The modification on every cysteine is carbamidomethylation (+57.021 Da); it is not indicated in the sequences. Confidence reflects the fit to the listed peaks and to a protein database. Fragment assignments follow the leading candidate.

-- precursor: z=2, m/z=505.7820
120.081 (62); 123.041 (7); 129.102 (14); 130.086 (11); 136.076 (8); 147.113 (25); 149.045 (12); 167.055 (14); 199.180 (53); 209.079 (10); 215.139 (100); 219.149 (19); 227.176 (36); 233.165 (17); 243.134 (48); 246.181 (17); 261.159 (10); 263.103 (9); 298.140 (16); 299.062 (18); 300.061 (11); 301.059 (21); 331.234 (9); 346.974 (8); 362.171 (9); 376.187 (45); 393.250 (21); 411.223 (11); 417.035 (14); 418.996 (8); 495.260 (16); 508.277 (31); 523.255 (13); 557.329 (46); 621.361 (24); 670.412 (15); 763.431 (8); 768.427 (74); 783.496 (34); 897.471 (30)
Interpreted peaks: immonium F = 120.081 | y1-H2O = 129.102 | y1-NH3 = 130.086 | y1 = 147.113 | a2 = 215.139 | internal FI-CO = 233.165 | b2 = 243.134 | y2 = 246.181 | internal FI = 261.159 | internal DF = 263.103 | internal DFV = 362.171 | internal FID = 376.187 | y3 = 393.250 | y4 = 508.277 | internal FIDF = 523.255 | y5 = 621.361 | y6 = 768.427 | y7 = 897.471
Putative peptide: LEFIDFVK, 0.99
Mods: none
Calculated mass: 1009.5484 Da
Explained intensity: 59%
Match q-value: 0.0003
Protein match: MutT/nudix family protein (EHI_098250, C4LXA8)

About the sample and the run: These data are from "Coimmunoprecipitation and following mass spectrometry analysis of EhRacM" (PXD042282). Origin (species): Entamoeba histolytica HM-1:IMSS. Digestion protease: trypsin. Acquisition was done on Orbitrap Fusion Lumos.